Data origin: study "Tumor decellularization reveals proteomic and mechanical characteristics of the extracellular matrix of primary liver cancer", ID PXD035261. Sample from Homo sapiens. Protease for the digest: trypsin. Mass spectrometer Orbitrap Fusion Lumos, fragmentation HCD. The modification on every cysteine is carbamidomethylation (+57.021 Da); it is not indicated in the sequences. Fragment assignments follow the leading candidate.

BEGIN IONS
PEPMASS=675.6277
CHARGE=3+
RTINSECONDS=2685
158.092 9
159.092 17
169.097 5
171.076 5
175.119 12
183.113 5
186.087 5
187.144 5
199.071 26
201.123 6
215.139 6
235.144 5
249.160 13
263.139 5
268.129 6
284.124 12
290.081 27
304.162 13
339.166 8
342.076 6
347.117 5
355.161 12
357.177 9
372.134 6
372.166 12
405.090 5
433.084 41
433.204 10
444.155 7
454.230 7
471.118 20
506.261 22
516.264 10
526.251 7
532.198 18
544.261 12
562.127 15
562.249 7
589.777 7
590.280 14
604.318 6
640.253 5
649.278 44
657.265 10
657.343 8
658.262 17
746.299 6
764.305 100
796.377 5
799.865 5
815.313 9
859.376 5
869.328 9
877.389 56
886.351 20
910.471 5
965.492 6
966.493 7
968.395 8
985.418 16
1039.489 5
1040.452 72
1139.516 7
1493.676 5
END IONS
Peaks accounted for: 158.092 a2, 159.092 W immonium, 169.097 int PA, 175.119 y1, 186.087 b2, 235.144 int VY-CO, 263.139 int VY, 284.124 int PAD, 304.162 y2, 347.117 int WC, 355.161 int PADA, 357.177 int ADAV, 372.166 b3, 433.204 y3, 444.155 int CPAD, 454.230 int PADAV, 532.198 b4, 562.249 y4, 649.278 y5, 746.299 y6-H2O, 764.305 y6, 815.313 b7, 859.376 y7-H2O, 869.328 b8-NH3, 877.389 y7, 886.351 b8, 968.395 b9-NH3, 985.418 b9, 1040.452 y8, 1139.516 y9, 1493.676 y13
Proposed peptide: NAWCPADAVYLDSEEER [very strong]
PTMs: only the fixed ones | Formula: C86H125N23O32S | Monoisotopic mass: 2023.8582 Da | Precursor error: +1.5 ppm | Organism: Homo sapiens | Precursor neutral mass: 2023.861 Da | Peptide ends: one end was not made by the enzyme